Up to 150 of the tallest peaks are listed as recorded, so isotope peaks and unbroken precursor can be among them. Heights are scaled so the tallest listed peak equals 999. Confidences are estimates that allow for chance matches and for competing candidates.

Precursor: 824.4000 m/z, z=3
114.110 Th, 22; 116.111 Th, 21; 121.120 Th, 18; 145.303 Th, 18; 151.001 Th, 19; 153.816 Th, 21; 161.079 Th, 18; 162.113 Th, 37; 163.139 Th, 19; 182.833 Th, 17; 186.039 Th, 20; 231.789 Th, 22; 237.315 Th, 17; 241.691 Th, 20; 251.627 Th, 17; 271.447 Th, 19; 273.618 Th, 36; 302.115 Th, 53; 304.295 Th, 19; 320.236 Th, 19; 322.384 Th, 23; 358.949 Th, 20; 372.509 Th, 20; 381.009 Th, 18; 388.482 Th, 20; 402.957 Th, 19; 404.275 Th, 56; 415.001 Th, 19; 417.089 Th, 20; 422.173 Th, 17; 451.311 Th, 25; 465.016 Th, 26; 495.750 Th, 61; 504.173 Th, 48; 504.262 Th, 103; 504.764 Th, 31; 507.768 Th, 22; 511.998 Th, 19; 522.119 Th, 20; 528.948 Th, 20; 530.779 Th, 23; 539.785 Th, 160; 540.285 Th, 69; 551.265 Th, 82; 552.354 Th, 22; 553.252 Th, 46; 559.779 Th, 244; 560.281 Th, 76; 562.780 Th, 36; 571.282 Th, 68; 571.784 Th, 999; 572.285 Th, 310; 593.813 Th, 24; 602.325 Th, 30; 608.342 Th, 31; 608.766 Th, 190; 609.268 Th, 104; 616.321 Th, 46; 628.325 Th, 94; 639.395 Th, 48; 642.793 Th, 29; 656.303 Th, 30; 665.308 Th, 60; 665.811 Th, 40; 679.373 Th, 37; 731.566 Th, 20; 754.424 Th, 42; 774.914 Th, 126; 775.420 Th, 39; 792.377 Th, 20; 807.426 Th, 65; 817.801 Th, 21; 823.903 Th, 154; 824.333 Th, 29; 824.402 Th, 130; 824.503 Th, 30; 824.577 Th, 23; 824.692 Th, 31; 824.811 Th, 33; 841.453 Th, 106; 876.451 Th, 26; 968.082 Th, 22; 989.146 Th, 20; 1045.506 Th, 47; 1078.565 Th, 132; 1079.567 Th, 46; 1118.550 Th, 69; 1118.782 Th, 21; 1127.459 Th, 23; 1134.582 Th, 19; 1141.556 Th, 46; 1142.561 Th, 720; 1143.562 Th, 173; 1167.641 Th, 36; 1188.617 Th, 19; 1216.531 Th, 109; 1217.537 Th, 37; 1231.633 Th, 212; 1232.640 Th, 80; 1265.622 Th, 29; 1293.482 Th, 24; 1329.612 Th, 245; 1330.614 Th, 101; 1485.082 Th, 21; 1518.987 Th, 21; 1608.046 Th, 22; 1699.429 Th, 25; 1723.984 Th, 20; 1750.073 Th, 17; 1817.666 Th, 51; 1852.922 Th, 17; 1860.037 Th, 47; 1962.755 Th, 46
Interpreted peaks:
reporter: 114.110
reporter: 116.111
reporter: 121.120
internal PGM[+15.9949]: 302.115
b1: 404.275
y1: 451.311
internal PGM[+15.9949]SD: 504.173
y8-64(2+): 539.785
y8-64(2+) isotope: 540.285
y8-18(2+): 562.780
y8(2+): 571.784
y8(2+) isotope: 572.285
b3: 608.342
y9(2+): 628.325
y3: 639.395
b4: 679.373
y4: 754.424
b5: 807.426
prec(3+): 824.402
y5: 841.453
b6-98: 876.451
y7: 1045.506
y8-64: 1078.565
y8-64 isotope: 1079.567
b8-98: 1118.550
y8: 1142.561
y8 isotope: 1143.562
b8: 1216.531
b8 isotope: 1217.537
b9-98: 1231.633
b9-98 isotope: 1232.640
b9-64: 1265.622
b9: 1329.612
b9 isotope: 1330.614
Potential peptides:
* [+304.2054]-VGM[+15.9949]AQS[+79.9663]NQIPGM[+15.9949]SDSTK[+304.2054]	near certain, 98%
Calculated monoisotopic mass: 2470.1695 Da; Error: +3.5 ppm; Explained intensity: 60%; Neutral mass: 2470.178 Da

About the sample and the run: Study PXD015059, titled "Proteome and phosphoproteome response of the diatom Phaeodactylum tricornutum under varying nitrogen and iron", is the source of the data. The biological material was derived from Phaeodactylum tricornutum. Recorded for this sample: material: cells; fraction: fraction 3. Instrument for these spectra: LTQ Orbitrap Velos.